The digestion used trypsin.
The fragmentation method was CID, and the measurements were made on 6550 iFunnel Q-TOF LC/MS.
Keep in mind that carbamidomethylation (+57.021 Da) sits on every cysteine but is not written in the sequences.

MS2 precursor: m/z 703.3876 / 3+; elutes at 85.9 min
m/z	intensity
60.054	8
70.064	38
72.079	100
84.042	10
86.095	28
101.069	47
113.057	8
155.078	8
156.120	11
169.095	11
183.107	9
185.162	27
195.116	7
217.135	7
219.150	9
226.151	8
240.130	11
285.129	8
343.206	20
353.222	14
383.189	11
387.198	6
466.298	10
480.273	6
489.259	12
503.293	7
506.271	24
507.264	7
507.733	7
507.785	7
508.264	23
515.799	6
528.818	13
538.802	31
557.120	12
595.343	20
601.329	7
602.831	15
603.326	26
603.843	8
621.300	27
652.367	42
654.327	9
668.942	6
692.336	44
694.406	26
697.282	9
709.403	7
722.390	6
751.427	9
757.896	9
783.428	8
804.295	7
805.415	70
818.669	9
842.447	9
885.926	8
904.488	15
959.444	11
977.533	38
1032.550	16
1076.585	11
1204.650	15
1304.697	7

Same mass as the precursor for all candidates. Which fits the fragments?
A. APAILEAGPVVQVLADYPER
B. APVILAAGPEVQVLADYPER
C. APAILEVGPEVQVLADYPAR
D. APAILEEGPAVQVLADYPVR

(C)

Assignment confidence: almost certain, 98%
Annotated peaks: 70.064 -> P immonium | 72.079 -> V immonium | 86.095 -> L/I immonium | 101.069 -> Q immonium | 169.095 -> b2 | 240.130 -> b3 | 343.206 -> y3 | 353.222 -> b4 | 383.189 -> internal-EVGP | 466.298 -> b5 | 506.271 -> y4 | 508.264 -> y9-NH3^2 | 595.343 -> b6 | 621.300 -> y5 | 692.336 -> y6 | 694.406 -> b7 | 751.427 -> b8 | 805.415 -> y7 | 904.488 -> y8 | 977.533 -> b10 | 1032.550 -> y9 | 1076.585 -> b11 | 1204.650 -> b12